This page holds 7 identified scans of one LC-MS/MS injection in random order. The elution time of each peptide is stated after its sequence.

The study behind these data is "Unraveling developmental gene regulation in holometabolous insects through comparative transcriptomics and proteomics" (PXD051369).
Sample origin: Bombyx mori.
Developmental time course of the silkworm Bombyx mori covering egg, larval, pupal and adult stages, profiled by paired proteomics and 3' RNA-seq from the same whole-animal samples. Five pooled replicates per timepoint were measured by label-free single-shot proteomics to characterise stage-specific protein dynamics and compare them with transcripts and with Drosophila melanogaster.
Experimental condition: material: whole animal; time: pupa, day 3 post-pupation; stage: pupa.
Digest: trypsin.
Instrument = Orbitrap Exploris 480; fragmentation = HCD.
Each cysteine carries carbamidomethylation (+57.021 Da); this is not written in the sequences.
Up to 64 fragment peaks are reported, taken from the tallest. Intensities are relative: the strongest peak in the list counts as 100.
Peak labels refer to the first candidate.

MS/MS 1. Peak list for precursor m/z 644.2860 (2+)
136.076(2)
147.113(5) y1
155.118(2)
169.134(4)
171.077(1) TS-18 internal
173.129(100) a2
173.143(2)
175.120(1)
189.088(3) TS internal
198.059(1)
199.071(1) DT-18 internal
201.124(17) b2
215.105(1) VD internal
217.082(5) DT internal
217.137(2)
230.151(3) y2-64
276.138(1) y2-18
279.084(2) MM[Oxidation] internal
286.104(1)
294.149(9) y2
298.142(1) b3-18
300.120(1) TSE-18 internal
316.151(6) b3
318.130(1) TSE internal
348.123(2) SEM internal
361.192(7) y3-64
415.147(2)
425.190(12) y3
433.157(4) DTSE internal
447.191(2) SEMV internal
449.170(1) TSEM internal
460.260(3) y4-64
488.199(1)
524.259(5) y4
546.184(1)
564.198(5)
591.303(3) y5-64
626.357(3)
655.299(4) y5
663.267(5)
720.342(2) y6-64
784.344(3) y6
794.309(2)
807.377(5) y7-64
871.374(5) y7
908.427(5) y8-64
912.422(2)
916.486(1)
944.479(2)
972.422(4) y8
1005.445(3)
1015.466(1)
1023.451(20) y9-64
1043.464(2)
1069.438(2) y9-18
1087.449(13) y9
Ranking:
#1 TVDTSEMVMM[Oxidation]K, probability 98%
Elution time: 51.7 minutes

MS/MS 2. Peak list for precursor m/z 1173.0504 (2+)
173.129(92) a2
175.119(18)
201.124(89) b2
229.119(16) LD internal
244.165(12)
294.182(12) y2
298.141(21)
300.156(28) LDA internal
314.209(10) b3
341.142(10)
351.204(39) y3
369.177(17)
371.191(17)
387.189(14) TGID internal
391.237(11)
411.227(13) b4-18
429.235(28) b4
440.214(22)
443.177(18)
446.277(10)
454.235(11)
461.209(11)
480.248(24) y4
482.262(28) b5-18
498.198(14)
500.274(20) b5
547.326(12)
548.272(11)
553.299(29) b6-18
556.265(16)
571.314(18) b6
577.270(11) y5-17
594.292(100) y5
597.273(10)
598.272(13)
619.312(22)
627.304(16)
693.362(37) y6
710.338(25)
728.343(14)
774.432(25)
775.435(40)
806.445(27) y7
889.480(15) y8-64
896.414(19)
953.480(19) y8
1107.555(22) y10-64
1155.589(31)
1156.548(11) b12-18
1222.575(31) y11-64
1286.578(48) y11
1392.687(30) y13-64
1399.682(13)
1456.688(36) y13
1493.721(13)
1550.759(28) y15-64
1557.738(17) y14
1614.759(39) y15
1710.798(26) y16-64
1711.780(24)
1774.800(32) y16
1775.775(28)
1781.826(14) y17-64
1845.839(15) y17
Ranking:
#1 TVLDAACGTGIDSMM[Oxidation]LVNEGFK, probability 90%
#2 TVLDAACGTGIDSM[Oxidation]MLVNEGFK, probability 5%
Elution time: 103.0 minutes

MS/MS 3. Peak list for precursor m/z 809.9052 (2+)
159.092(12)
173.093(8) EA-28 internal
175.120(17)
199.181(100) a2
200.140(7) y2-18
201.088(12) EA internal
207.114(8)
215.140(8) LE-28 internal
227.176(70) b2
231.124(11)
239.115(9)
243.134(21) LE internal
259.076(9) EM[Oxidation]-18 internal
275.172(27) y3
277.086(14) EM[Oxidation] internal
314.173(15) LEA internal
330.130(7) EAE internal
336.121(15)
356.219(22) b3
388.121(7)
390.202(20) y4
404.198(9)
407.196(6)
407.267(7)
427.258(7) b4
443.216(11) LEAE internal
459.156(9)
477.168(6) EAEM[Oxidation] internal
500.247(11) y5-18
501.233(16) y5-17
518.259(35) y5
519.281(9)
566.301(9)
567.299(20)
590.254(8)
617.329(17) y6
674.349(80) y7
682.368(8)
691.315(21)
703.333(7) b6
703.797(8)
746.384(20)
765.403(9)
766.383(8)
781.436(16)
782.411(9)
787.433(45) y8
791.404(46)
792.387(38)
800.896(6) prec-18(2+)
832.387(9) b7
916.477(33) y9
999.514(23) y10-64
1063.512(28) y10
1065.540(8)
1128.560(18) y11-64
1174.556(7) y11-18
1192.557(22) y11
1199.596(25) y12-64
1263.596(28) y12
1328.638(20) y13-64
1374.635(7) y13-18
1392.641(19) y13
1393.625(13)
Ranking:
#1 ILEAEM[Oxidation]ELGVQDGAK, probability 99%
Elution time: 66.7 minutes

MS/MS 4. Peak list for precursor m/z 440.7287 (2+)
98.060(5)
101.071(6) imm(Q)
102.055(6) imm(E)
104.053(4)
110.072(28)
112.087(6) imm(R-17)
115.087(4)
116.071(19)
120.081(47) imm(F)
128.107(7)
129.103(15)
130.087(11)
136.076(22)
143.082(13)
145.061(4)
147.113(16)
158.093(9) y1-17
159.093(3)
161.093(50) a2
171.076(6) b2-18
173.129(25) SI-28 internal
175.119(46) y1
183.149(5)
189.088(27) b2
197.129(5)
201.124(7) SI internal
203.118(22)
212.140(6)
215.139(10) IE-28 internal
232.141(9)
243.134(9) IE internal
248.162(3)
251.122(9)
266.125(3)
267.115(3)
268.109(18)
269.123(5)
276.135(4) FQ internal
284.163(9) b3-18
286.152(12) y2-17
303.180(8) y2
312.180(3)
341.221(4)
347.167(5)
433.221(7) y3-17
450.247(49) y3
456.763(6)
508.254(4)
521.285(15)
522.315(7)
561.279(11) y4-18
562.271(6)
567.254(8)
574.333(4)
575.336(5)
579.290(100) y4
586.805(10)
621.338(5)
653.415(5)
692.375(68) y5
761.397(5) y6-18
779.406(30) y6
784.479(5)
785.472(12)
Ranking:
#1 TSIEFQR, probability 99%
Elution time: 45.2 minutes

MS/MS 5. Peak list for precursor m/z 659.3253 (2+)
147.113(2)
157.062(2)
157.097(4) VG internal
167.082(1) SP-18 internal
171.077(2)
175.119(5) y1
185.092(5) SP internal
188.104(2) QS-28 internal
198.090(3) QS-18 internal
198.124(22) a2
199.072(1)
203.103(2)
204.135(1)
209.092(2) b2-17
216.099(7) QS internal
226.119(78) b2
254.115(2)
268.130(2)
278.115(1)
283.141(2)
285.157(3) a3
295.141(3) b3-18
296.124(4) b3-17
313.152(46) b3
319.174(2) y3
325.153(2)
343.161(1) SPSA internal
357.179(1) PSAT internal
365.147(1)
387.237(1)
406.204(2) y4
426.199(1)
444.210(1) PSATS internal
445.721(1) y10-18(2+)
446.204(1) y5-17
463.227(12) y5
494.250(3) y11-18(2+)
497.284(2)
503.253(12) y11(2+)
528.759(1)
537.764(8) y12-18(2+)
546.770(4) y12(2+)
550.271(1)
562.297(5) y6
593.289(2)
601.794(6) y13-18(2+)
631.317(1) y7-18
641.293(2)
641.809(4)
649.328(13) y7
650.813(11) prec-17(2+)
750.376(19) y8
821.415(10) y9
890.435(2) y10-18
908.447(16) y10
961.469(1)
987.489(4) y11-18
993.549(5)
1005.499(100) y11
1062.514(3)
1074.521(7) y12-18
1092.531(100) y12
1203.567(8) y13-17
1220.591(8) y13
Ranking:
#1 PQSPSATSVGSGSR, probability 99%
Elution time: 28.9 minutes

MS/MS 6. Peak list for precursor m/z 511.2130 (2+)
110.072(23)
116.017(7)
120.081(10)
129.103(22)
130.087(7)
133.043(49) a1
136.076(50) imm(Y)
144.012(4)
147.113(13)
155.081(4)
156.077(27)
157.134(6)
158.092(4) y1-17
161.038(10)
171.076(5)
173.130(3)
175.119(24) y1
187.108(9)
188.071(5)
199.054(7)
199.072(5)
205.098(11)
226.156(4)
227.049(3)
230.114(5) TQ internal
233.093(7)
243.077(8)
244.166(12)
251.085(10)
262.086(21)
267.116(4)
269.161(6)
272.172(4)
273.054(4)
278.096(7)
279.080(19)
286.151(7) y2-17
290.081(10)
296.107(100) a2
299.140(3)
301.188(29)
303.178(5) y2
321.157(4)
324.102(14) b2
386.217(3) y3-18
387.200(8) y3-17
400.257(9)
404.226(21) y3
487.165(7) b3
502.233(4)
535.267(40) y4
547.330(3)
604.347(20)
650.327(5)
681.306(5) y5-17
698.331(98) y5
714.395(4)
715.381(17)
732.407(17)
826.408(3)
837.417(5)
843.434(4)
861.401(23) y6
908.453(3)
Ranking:
#1 CYYMTQR, probability 90%
Elution time: 38.5 minutes

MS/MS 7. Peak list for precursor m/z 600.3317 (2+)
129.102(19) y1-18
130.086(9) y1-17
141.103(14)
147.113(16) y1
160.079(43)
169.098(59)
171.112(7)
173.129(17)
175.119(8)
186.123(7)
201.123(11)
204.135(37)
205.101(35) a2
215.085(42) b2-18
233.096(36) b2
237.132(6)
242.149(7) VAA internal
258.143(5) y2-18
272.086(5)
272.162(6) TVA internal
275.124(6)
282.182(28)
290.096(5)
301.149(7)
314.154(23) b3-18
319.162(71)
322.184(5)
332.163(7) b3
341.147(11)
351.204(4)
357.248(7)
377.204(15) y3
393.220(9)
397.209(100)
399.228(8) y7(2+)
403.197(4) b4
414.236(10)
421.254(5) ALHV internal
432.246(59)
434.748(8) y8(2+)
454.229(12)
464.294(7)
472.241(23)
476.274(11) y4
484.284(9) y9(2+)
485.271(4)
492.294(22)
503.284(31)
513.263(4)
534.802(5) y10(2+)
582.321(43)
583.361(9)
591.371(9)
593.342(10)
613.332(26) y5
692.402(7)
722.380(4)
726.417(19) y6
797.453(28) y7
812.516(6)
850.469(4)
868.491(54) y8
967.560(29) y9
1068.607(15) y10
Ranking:
#1 MTVAALHVTEK, probability 90%
Elution time: 53.3 minutes